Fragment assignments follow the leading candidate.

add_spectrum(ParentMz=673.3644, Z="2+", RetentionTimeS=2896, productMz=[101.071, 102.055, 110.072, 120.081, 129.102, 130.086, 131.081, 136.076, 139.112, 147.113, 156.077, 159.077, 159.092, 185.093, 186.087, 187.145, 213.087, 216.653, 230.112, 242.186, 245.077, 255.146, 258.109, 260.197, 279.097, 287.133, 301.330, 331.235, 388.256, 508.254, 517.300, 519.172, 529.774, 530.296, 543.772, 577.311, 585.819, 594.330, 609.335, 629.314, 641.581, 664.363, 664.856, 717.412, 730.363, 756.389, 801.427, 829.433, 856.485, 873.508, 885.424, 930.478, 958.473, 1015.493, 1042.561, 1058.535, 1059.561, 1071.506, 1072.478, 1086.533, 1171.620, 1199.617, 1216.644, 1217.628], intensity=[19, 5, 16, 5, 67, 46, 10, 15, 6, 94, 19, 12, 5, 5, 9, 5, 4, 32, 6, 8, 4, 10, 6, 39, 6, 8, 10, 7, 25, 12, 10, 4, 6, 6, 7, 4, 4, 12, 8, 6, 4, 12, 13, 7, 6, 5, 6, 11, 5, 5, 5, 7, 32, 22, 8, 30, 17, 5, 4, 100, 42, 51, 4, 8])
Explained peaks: 147.11 [y1], 260.20 [y2], 331.24 [y3], 388.26 [y4], 517.30 [y5], 717.41 [y7], 873.51 [y8], 530.30 [y9 2+], 594.33 [y10 2+], 159.08 [b2], 287.13 [b3], 629.31 [b5], 730.36 [b6], 829.43 [b7], 958.47 [b8], 1015.49 [b9], 508.25 [b9 2+], 1086.53 [b10], 543.77 [b10 2+], 1199.62 [b11], 129.10 [y1-H2O], 130.09 [y1-NH3], 242.19 [y2-H2O], 856.49 [y8-NH3], 1042.56 [y9-NH3], 585.82 [y10-NH3 2+], 131.08 [a2], 930.48 [a8], 1058.54 [a10], 1171.62 [a11], 664.36 [precursor-H2O 2+], 664.86 [precursor-NH3 2+], 258.11 [int EGA], 101.07 [Imm-Q], 102.06 [Imm-E], 159.09 [Imm-W]
Proposed sequence: SAQWRTVEGALK, probability 0.99
PTMs: none
Molecular formula: C59H96N18O18
Error: -0.6 ppm
Intensity explained: 76%
Bonds covered: 10 of 11
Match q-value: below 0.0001
Protein match: MICOS complex subunit Mic60 (Immt, Q8CAQ8)
Position in protein: 270-281
Taxon: Mus musculus
Order taken from the database: S1-A2

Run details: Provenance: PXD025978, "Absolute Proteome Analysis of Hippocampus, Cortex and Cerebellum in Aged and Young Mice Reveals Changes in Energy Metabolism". The sample was sourced from Mus musculus. Sample conditions: strain: C57BL/10J; extract: SDS lysate, MED FASP LysC and trypsin digest. The proteins underwent trypsin digestion. Instrument: Q Exactive HF (fragmentation by HCD).